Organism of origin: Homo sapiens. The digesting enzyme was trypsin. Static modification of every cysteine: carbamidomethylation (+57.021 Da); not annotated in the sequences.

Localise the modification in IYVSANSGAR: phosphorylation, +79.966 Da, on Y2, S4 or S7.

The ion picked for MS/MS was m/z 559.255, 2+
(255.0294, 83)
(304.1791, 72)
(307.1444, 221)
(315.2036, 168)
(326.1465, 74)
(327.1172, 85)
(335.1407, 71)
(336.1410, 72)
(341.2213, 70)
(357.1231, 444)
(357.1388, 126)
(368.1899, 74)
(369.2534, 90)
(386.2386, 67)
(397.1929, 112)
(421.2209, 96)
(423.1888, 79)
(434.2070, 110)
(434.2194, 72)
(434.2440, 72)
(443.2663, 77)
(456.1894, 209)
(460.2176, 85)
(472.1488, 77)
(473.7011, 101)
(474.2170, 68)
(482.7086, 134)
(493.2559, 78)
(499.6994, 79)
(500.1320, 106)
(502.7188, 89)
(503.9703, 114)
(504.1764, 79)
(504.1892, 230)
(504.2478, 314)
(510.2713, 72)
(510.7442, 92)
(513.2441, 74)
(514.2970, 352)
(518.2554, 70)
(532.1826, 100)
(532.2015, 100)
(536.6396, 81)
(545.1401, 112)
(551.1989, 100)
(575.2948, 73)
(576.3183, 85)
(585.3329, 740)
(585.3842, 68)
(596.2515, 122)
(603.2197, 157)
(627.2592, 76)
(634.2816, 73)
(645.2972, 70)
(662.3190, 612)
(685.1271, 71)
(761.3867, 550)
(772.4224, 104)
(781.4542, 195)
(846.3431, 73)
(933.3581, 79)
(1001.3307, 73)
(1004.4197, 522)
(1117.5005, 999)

Position of the modification: Y2. Written out: IY[Phospho]VSANSGAR. Judged by b2 at 357.1231, y7 at 662.3190 and y8 at 761.3867, the fit is to Y2 and not to S4. Y2, not S7, is consistent with b2 at 357.1231, y7 at 662.3190 and y8 at 761.3867.

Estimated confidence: high, 99%
Assigned peaks:
504.2478: y5
575.2948: y6
662.3190: y7
761.3867: y8
1004.4197: y9
502.7188: y9^2+
357.1231: b2
456.1894: b3
645.2972: y7-17
596.2515: b5-18
510.2713: prec-98^2+
1117.5005: prec